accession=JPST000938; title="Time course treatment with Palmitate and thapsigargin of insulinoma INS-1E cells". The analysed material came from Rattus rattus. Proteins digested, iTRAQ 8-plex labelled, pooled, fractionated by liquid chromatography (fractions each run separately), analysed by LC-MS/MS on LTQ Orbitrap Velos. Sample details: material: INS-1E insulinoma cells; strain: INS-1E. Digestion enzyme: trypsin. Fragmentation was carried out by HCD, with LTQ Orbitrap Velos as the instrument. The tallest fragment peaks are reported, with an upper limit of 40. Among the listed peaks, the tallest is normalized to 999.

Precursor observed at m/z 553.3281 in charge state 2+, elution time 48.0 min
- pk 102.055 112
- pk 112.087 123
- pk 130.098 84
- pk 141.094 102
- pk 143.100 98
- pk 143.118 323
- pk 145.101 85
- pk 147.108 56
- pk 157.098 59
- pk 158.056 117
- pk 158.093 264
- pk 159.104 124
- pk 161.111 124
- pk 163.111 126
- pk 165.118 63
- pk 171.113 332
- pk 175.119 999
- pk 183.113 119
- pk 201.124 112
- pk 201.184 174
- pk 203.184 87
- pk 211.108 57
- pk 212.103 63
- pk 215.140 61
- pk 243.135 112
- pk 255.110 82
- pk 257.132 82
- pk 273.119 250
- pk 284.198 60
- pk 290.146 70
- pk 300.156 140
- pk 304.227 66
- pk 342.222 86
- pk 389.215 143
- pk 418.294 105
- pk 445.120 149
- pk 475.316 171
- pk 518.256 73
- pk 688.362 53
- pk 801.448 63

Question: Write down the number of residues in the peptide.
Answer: 7 residues.

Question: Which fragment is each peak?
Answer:
m/z 175.119: y1
m/z 290.146: y2
m/z 389.215: y3
m/z 518.256: y4
m/z 688.362: y6
m/z 418.294: b1
m/z 475.316: b2
m/z 158.093: y1-17
m/z 273.119: y2-17
m/z 300.156: int GLE
m/z 102.055: E immonium
m/z 112.087: R-17 immonium

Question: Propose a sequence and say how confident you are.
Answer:
* [iTRAQ8plex]-IGLEVDR, 99%